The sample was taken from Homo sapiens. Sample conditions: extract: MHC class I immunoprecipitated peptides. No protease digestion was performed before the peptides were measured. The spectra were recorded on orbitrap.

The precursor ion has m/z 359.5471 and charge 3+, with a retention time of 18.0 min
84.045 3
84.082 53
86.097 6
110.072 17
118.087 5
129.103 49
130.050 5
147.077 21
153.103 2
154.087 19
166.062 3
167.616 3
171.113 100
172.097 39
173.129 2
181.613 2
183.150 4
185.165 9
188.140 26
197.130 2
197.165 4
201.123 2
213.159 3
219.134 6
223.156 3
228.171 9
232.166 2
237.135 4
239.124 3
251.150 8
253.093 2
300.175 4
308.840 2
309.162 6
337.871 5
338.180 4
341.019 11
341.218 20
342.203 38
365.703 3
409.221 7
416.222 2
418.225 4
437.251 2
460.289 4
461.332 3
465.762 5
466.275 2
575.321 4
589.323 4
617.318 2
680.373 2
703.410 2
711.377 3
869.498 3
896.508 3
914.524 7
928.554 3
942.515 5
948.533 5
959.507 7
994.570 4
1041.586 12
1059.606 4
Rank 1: KLHDKVHTV (90%)
Chemical formula: C48H81N15O13
Theoretical neutral mass: 1075.6138 Da
Error: +5.2 ppm
Matched intensity: 21%
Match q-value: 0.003
From protein: Propionyl-CoA carboxylase alpha chain, mitochondrial (PCCA, P05165)
Residues: 564-572
Identified fragments: 84.082 imm. K-NH3, 110.072 imm. H, 409.221 y7-H2O^2, 219.134 y2, 86.097 imm. L/I, 465.762 y8-H2O^2, 942.515 b8-NH3, 118.087 y1, 948.533 y8, 338.180 y3-H2O, 418.225 y7^2, 239.124 b4-NH3^2, 437.251 y4-H2O, 201.123 y2-H2O, 680.373 y6-H2O, 181.613 b3-NH3^2